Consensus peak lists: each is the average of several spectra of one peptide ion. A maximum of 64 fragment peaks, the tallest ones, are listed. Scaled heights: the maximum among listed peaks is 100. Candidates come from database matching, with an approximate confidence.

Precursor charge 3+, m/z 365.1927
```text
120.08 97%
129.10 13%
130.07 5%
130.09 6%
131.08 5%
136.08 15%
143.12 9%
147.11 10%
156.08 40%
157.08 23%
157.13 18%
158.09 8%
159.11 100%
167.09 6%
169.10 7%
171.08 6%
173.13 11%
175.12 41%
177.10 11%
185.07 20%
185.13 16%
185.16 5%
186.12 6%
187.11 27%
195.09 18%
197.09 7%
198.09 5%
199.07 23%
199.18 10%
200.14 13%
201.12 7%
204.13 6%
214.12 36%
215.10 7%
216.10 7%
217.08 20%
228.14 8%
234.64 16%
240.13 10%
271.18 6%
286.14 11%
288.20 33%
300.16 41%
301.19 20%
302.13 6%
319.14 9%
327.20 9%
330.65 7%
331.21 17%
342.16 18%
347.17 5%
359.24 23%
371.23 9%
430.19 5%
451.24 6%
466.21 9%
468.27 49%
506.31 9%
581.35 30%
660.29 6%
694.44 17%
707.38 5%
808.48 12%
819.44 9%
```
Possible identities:
* ASVESNFALR (99%)
Modified residues: none
Molecular formula: C47H76N14O16
Calculated mass: 1092.5564 Da
Matched intensity: 23%
Bond coverage: 5 of 9
Species: Escherichia coli
Fragment assignments: 120.08 imm(F), 131.08 a2, 158.09 y1-NH3, 175.12 y1, 240.13 b3-H2O, 271.18 y2-NH3, 288.20 y2, 359.24 y3, 430.19 int. VESN, 506.31 y4, 707.38 y6

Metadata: Sample: Escherichia coli. MS2 fragmentation method: HCD.